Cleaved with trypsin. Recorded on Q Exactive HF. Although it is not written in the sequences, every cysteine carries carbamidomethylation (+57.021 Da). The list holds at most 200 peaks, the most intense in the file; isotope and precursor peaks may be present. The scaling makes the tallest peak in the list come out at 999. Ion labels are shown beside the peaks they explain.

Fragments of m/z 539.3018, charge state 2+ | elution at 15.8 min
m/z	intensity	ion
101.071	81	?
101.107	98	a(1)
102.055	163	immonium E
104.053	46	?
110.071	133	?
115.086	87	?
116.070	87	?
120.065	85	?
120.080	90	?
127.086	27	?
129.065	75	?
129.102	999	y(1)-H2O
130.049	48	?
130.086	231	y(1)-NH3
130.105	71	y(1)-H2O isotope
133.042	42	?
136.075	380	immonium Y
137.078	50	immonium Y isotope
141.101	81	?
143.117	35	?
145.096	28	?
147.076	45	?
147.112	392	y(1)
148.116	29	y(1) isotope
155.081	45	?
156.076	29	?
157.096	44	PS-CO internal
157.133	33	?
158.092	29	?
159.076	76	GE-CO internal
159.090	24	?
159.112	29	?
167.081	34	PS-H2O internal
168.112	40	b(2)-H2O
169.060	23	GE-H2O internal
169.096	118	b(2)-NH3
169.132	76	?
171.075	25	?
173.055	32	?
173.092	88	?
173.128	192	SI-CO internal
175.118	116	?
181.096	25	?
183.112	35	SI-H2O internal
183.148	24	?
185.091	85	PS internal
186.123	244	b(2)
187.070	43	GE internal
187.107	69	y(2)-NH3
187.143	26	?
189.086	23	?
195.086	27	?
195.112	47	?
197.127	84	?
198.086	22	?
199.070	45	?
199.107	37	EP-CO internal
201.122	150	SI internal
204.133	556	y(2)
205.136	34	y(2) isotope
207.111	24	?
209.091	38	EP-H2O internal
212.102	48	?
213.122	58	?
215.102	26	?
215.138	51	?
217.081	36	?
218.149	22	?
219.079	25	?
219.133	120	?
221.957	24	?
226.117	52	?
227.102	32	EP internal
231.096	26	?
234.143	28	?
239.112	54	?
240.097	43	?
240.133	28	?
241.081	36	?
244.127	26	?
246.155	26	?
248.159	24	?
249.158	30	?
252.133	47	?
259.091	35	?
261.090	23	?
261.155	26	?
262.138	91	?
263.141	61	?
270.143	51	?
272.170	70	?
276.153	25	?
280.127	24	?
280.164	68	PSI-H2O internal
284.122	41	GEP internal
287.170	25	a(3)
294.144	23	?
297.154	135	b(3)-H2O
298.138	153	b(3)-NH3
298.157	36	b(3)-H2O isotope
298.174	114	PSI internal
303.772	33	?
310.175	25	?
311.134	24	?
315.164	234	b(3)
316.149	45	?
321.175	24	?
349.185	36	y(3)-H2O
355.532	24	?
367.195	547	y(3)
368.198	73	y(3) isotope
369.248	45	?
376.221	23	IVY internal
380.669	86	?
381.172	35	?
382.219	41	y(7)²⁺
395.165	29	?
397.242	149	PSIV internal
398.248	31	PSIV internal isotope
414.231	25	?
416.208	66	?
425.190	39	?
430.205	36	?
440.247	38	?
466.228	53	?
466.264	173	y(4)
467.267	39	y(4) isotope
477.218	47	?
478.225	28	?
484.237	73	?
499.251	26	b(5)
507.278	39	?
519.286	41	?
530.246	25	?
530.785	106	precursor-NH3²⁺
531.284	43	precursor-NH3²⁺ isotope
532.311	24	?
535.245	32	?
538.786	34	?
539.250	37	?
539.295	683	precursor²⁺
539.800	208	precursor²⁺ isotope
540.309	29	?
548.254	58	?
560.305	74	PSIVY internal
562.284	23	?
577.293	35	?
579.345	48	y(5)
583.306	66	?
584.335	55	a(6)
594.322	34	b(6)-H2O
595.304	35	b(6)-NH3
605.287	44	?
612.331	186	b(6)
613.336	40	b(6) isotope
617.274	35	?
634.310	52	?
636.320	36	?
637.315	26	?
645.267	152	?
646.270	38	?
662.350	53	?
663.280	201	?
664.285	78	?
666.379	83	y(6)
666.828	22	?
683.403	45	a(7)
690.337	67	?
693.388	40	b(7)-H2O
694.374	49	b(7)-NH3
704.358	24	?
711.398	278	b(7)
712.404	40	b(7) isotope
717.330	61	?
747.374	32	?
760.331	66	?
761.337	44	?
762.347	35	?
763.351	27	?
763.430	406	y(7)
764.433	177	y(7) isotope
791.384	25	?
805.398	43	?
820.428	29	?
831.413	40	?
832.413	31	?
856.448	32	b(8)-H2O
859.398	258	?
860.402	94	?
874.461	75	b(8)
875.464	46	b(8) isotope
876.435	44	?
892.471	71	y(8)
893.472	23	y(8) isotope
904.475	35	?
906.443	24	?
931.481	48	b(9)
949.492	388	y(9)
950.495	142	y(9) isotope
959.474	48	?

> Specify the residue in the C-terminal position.
The residue is lysine (K).

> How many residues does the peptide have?
Length: 10 residues.

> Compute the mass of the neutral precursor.
The neutral mass is 1076.589 Da, from (m/z − 1.00728) × 2.

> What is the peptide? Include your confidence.
KGEPSIVYGK
ID confidence: 99%

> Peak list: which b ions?
b2, b3, b5, b6, b7, b8 and b9.

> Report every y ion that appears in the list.
y1, y2, y3, y4, y5, y6, y7, y8 and y9.

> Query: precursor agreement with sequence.
Calc. m/z 539.3006, error +2.3 ppm.